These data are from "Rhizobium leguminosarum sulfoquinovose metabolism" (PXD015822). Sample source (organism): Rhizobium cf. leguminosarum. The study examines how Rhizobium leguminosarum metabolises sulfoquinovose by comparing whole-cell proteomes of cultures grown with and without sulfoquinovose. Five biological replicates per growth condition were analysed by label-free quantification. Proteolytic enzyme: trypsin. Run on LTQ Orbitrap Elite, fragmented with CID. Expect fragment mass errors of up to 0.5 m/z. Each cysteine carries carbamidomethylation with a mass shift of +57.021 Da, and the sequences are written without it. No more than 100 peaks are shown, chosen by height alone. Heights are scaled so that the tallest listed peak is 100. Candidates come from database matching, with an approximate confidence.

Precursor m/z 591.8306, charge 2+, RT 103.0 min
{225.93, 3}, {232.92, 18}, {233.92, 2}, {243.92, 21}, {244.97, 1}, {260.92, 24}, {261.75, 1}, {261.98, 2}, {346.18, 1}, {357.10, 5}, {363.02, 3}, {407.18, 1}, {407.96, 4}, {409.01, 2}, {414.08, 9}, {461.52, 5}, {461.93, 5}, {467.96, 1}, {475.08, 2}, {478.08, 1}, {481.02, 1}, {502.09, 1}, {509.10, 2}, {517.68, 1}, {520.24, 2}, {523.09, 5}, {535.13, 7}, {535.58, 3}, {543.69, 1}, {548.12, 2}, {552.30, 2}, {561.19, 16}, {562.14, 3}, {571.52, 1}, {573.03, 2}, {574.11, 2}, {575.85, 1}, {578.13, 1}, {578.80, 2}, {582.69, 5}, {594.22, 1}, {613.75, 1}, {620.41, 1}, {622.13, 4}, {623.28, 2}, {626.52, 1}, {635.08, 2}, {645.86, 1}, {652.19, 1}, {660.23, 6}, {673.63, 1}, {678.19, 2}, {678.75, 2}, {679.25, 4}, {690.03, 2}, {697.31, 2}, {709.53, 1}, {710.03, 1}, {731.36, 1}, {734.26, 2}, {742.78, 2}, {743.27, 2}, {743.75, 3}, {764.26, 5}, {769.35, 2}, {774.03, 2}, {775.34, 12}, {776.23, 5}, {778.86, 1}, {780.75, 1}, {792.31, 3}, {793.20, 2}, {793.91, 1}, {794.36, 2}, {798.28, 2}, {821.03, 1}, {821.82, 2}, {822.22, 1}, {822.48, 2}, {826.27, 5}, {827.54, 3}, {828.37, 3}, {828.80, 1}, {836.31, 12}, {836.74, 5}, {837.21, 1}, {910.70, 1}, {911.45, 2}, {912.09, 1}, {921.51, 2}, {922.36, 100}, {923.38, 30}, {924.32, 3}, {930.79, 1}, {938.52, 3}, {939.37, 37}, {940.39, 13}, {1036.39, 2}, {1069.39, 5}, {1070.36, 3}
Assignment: IFFDVFGIPK
Match probability: 99%
Runners-up: n/a
Modified residues: none | Chemical formula: C61H87N11O13 | Mass error: -1.6 ppm | Matched intensity: 71% | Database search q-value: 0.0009 | Measured neutral mass: 1181.647 Da | Order not shown by the fragments: none
Ions assigned: 225.93: y2-H2O; 232.92: a2; 243.92: y2; 260.92: b2; 357.10: y3; 407.96: b3; 409.01: b3 M+1; 414.08: y4; 523.09: b4; 535.13: y9²⁺; 561.19: y5; 562.14: y5 M+1; 582.69: parent-H2O²⁺; 622.13: b5; 623.28: b5 M+1; 660.23: y6; 769.35: b6; 775.34: y7; 776.23: y7 M+1; 798.28: a7; 826.27: b7; 922.36: y8; 923.38: y8 M+1; 939.37: b8; 940.39: b8 M+1; 1036.39: b9; 1069.39: y9; 1070.36: y9 M+1